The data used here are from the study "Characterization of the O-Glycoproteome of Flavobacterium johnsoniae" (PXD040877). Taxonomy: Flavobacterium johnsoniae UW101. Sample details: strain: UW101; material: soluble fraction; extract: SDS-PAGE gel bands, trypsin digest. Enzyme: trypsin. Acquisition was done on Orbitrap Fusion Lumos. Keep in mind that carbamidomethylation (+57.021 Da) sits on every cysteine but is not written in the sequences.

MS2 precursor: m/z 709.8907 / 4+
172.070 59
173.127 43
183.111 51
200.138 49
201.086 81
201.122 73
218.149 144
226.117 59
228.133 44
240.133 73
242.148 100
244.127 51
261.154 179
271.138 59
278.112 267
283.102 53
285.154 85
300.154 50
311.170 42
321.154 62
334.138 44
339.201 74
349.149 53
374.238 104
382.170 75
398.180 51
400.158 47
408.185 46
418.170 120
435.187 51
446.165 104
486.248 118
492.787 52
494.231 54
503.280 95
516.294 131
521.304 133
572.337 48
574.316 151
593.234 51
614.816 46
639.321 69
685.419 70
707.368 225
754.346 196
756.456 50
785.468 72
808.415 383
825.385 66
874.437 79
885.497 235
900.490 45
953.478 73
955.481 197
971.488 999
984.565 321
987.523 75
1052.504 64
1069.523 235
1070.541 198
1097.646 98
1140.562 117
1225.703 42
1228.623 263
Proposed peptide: KKVESIAEVLQVNGISAVPYHAGLDAK (99%)
Mods: none | Molecular formula: C127H210N34O39 | Mass error: -5.5 ppm | Matched intensity: 46% | Protein match: DNA helicase RecQ (Fjoh_0281, A5FNA4) | Position in protein: 246-272 | Neutral mass: 2835.534 Da
Annotation: y9 at 971.488 | b9 at 984.565 | y12 at 1228.623 | b8 at 885.497 | y6 at 574.316 | y2 at 218.149 | y9²⁺ at 486.248 | int AGL at 242.148 | b10 at 1097.646 | y5 at 503.280 | int NGI at 285.154 | y8 at 874.437 | y9-H2O at 953.478 | y2-NH3 at 201.122 | b6 at 685.419 | int PYHAGL at 639.321 | int VNG at 271.138 | b9²⁺ at 492.787 | int PYH at 398.180 | int AEV at 300.154 | b7 at 756.456 | y2-H2O at 200.138 | b5 at 572.337 | y12²⁺ at 614.816 | b11 at 1225.703